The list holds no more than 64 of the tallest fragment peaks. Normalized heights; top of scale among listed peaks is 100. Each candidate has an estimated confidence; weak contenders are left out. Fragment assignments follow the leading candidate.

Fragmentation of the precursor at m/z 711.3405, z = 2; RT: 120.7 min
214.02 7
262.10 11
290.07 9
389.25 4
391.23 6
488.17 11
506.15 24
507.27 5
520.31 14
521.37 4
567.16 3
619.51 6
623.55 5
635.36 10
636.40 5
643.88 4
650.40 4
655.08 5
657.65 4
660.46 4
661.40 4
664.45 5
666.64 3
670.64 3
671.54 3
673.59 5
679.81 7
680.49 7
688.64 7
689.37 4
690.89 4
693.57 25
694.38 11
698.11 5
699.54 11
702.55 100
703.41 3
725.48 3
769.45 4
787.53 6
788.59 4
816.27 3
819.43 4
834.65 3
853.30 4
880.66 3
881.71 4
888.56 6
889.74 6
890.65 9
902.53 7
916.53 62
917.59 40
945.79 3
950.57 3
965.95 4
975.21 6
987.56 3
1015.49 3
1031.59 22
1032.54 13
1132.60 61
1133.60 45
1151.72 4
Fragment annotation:
  389.25 y3 +LTR
  520.31 y4 +M
  635.36 y5 +D
  819.43 y7 +IA
  916.53 y8 +P
  1031.59 y9 +D
  1132.60 y10 +T
  290.07 b2 +(cam)-TM
  391.23 b3 +T
  506.15 b4 +D
  787.53 b7 +PIA
  902.53 b8 +D
  689.37 y6-NH3
  488.17 b4-H2O
  769.45 b7-H2O
  1015.49 b9-H2O
  262.10 a2
  702.55 p-H2O++
  507.27 b4 isotope
  521.37 y4 isotope
  636.40 y5 isotope
  788.59 b7 isotope
  917.59 y8 isotope
  1032.54 y9 isotope
  1133.60 y10 isotope
Candidate: (cam)-TMTDPIADMLTR [0.65]

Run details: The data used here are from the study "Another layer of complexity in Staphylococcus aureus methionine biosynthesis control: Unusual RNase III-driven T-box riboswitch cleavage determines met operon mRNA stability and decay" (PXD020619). The sample analysed here came from Staphylococcus aureus subsp. aureus str. Newman. The study examines how a T-box riboswitch and RNase III/RNase J-mediated RNA decay control the methionine biosynthesis operon metICFE-mdh in Staphylococcus aureus. For proteomics, bacteria grown in chemically defined medium without methionine were given methionine and sampled over time, both for label-free protein quantification and for protein half-life determination by a SILAC-style heavy/light arginine and lysine medium switch. Digestion of the proteins employed trypsin. For these spectra the fragmentation method was CID. The fragment scans are low resolution (about ±0.5 m/z).